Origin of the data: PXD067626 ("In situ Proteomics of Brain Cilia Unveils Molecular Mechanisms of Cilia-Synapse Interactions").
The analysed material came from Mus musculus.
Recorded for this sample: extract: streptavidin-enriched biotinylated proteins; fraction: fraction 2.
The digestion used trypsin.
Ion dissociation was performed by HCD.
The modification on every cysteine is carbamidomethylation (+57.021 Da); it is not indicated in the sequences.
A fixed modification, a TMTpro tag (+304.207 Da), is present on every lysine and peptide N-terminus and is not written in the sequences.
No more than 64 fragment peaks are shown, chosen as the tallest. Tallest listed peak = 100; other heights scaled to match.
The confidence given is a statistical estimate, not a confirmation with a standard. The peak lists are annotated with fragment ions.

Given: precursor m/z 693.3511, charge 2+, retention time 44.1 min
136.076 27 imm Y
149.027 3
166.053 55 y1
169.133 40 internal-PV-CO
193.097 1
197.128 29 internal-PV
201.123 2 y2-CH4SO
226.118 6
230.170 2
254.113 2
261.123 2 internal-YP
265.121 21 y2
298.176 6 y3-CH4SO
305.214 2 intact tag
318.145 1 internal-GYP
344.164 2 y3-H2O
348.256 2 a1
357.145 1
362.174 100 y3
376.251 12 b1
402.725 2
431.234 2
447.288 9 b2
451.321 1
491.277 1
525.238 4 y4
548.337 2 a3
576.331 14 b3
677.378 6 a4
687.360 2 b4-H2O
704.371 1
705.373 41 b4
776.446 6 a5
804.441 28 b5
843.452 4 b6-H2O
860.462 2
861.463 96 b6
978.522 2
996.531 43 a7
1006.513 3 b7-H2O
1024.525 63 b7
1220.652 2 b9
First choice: AAEEVGYPVM(ox) - 0.99
PTMs: oxidation on M10 | Calculated mass: 1384.6869 Da | Mass error: +0.5 ppm | Bonds covered: 9 of 9 | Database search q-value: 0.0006 | Protein match: Acetyl-CoA carboxylase 1 (Acaca, Q5SWU9) | Protein positions: 299-308 | Organism: Mus musculus | Precursor neutral mass: 1384.688 Da | Order taken from the database: none